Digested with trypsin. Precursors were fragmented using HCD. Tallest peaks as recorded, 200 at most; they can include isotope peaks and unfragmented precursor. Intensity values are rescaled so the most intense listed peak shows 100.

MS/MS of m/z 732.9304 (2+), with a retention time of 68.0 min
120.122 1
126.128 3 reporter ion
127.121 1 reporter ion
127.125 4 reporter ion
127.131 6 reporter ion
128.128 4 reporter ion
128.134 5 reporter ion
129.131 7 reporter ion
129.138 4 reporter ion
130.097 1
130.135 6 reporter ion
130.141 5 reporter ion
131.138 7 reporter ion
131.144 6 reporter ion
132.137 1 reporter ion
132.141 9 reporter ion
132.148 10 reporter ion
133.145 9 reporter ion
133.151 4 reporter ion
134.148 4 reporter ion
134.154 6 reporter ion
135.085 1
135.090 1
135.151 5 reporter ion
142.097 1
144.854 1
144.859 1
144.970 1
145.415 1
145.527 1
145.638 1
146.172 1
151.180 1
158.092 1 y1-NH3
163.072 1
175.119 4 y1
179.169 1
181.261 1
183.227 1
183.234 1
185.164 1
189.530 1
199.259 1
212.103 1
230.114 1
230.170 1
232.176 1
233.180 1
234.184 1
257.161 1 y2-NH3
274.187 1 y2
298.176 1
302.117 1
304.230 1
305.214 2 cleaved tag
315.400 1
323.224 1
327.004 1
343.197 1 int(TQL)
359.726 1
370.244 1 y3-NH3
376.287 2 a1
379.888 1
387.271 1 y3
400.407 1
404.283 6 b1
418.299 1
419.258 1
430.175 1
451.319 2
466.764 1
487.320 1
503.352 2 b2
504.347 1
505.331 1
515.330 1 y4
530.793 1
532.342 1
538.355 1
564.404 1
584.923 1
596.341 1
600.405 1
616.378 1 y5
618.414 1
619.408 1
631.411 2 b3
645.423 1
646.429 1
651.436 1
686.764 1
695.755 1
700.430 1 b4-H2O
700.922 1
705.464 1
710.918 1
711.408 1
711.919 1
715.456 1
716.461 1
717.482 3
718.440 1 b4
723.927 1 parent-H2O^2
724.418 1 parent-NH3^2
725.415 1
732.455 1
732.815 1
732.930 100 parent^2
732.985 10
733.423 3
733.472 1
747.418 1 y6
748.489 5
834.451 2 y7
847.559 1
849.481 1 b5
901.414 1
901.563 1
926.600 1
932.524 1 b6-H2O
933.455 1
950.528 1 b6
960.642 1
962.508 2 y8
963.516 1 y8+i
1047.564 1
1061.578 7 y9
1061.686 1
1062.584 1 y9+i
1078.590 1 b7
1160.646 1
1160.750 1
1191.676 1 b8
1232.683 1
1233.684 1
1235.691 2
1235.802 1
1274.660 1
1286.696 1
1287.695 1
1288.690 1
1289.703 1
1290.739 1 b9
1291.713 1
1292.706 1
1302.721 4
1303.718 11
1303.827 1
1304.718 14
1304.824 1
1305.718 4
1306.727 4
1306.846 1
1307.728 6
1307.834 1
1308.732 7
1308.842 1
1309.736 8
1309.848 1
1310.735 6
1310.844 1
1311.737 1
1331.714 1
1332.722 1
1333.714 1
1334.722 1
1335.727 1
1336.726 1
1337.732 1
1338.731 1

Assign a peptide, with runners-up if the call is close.
(+304.21)-VVQSMTQLVR - high